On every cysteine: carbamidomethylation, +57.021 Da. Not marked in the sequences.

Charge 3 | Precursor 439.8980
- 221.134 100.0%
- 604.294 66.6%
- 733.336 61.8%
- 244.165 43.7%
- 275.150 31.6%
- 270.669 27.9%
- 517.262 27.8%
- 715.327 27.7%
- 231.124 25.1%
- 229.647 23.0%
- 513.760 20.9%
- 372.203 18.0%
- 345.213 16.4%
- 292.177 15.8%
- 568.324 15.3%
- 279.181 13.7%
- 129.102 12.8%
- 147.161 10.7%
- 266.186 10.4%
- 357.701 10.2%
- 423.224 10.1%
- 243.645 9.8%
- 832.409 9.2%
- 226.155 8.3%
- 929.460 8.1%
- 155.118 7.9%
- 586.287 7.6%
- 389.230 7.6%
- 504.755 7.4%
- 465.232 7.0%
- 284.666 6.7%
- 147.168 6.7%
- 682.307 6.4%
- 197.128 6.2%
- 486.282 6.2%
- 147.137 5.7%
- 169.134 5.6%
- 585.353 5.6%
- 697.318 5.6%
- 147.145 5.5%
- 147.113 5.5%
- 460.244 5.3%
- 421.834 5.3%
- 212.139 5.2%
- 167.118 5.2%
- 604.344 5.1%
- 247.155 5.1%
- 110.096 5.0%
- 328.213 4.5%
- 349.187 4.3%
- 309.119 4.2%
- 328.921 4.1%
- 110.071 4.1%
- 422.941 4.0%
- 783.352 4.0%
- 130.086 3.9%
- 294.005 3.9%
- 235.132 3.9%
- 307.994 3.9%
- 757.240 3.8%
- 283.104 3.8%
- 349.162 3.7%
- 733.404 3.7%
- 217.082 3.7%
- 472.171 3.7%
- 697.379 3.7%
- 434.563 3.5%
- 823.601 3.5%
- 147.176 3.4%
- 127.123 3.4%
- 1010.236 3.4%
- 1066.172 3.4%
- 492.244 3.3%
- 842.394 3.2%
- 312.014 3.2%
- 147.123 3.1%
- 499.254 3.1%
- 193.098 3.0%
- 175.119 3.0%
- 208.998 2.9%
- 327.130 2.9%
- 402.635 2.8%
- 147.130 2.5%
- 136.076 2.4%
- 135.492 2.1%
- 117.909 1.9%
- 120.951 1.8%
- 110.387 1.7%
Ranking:
* [+26.0157]-KHPPVESGDTPK, probability 85%
Precursor error: -0.2 ppm | Share of listed intensity explained: 58% | Backbone bonds with an ion: 11 of 11 | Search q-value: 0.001 | Observed mass: 1316.672 Da | Order taken from the database: none
Fragment ions: 147.113 [y1]; 244.165 [y2]; 345.213 [y3]; 460.244 [y4]; 517.262 [y5]; 604.294 [y6]; 733.336 [y7]; 832.409 [y8]; 929.460 [y9]; 465.232 [y9++]; 513.760 [y10++]; 155.118 [b1]; 292.177 [b2]; 389.230 [b3]; 486.282 [b4]; 243.645 [b4++]; 585.353 [b5]; 357.701 [b6++]; 586.287 [b11++]; 129.102 [y1-H2O]; 130.086 [y1-NH3]; 226.155 [y2-H2O]; 499.254 [y5-H2O]; 715.327 [y7-H2O]; 504.755 [y10-H2O++]; 275.150 [b2-NH3]; 372.203 [b3-NH3]; 235.132 [b4-NH3++]; 568.324 [b5-NH3]; 284.666 [b5-NH3++]; 349.187 [b6-NH3++]; 127.123 [a1]; 169.134 [internal PV-CO]; 197.128 [internal PV]; 217.082 [internal ES]; 423.224 [internal PPVE]; 110.071 [immonium H]

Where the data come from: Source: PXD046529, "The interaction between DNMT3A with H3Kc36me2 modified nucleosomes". The material is from Homo sapiens. Proteolytic enzyme: trypsin. Instrument | Orbitrap Fusion Lumos.